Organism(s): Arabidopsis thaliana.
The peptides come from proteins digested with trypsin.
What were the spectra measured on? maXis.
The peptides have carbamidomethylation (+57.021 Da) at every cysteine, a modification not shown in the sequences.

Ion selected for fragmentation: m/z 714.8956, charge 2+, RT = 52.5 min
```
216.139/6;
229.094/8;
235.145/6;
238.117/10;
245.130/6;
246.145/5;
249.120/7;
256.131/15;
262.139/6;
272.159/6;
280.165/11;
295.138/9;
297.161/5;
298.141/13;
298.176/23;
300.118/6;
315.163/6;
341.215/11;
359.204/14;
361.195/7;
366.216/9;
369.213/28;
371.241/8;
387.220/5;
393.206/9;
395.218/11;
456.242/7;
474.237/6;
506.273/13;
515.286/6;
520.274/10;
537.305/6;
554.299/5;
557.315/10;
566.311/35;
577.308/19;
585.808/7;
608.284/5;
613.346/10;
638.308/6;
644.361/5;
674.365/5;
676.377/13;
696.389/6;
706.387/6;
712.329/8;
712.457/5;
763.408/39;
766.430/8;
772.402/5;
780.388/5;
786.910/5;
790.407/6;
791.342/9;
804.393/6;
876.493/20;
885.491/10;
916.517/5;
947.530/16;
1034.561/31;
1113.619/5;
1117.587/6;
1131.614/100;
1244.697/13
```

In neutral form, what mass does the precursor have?
1427.777 Da, calculated as (m/z − 1.00728) × 2.

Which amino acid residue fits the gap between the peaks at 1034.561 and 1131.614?
The residue matching the gap of 97.053 is proline (P), residue mass 97.053.

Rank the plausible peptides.
SPLPSAISVAFPSR
Chance of being right: 99%

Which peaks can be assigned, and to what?
* 238.117 = internal PSA-18
* 245.130 = internal FP
* 256.131 = internal PSA
* 272.159 = internal SAI
* 280.165 = b3-18
* 298.176 = b3
* 359.204 = y3
* 369.213 = internal LPSA
* 456.242 = internal PSAIS
* 506.273 = y4
* 566.311 = y11^2+
* 577.308 = y5
* 676.377 = y6
* 706.387 = parent-17^2+
* 763.408 = y7
* 876.493 = y8
* 947.530 = y9
* 1034.561 = y10
* 1131.614 = y11
* 1244.697 = y12

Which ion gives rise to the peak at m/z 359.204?
The peak at m/z 359.204 is y3: the last 3 residues (PSR), charge 1+.